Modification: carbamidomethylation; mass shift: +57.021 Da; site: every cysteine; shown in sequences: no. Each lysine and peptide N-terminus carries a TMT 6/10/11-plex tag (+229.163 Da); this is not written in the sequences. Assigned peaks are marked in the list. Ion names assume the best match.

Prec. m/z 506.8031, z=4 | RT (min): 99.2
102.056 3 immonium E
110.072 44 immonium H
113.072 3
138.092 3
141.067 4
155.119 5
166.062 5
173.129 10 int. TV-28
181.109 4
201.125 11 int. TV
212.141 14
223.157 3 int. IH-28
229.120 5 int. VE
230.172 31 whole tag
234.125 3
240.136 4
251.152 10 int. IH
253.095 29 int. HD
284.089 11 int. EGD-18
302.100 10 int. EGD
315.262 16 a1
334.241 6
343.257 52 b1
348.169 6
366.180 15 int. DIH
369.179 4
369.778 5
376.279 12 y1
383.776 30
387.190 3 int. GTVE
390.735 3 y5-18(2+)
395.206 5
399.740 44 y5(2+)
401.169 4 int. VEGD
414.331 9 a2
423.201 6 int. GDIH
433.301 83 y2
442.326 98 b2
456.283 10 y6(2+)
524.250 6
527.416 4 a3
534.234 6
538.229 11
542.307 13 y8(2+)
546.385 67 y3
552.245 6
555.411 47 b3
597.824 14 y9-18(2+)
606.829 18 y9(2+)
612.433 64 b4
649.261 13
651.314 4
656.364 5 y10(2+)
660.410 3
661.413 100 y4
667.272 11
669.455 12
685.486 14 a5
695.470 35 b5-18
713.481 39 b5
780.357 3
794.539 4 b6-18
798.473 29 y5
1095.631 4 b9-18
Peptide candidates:
#1 IVLGTVEGDIHDIGK - 95%
#2 IVLGTVEGDLHDIGK - 5%
Leucine and isoleucine cannot be told apart here.
PTMs: only the fixed ones; Formula: C85[13C]8H156N20[15N]2O27; Monoisotopic mass: 2023.1719 Da; Error: +5.6 ppm; Cleavages seen: 13 of 14; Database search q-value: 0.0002; Precursor neutral mass: 2023.183 Da

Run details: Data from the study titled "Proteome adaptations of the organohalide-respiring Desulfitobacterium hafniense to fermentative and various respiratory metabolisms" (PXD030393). The sample under study is from Desulfitobacterium hafniense DCB-2. Experimental condition: strain: DCB-2; material: cells; extract: OFF-Gel peptide fraction; fraction: 02. The sample was digested using trypsin. The peptide ions were fragmented by HCD; the mass spectrometer was Orbitrap Fusion Lumos.